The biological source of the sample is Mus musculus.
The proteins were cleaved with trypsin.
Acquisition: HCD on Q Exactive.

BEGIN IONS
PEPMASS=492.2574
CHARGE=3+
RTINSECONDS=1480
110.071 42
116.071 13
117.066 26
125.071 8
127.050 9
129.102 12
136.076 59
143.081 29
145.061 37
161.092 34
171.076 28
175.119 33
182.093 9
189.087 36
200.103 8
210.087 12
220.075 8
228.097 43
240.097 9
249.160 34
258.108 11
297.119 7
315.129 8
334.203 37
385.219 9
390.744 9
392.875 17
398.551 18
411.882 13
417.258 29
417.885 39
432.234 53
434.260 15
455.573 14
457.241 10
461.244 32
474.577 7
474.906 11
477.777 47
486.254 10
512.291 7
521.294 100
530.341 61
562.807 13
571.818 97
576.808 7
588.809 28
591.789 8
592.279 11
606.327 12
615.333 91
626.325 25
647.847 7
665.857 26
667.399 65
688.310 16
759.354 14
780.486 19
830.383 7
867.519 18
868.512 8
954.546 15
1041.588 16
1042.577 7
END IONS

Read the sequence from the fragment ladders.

Precursor at m/z 492.2574 and 3+, hence neutral mass 1473.750 Da.

The y-ion series, read from the C-terminus, with a start of 19.018 (water plus a proton):
y1 175.119: +156.101 = R
y(n) 417.258: +242.139 = tentatively E + L/I, or K + N, order unknown
y(n) 530.341: +113.083 = L/I
y(n) 667.399: +137.058 = H
y(n) 780.486: +113.087 = L/I
y(n) 867.519: +87.033 = S
y(n) 954.546: +87.027 = S
y(n) 1041.588: +87.042 = S
Intact peptide (MH+) less the final y ion: 433.17 = residues not identified by this step

Reading, N- to C-terminus: <gap 433.17>SSSLHL<gap 242.139>R (unresolved stretches are given as masses). L stands for leucine or isoleucine, which have the same mass.

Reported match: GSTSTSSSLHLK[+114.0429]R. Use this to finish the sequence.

The gap of 433.17 is GSTST, calculated 433.181.
The gap of 242.139 is K[+114.0429], calculated 242.138.
Whole peptide: calculated 1473.754 Da, measured 1473.750.

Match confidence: confident
Peak annotations:
m/z 110.071: imm(H)
m/z 117.066: a2
m/z 127.050: b2-H2O
m/z 145.061: b2
m/z 161.092: internal-ST-CO
m/z 171.076: internal-ST-H2O
m/z 175.119: y1
m/z 189.087: internal-ST
m/z 228.097: b3-H2O
m/z 315.129: b4-H2O
m/z 334.203: y4++
m/z 390.744: y5++
m/z 417.258: y2
m/z 434.260: y6++
m/z 477.777: y7++
m/z 486.254: precursor-H2O+++
m/z 512.291: y8-H2O++
m/z 521.294: y8++
m/z 530.341: y3
m/z 562.807: y9-H2O++
m/z 571.818: y9++
m/z 606.327: y10-H2O++
m/z 615.333: y10++
m/z 665.857: y11++
m/z 667.399: y4
m/z 780.486: y5
m/z 867.519: y6
m/z 954.546: y7
m/z 1041.588: y8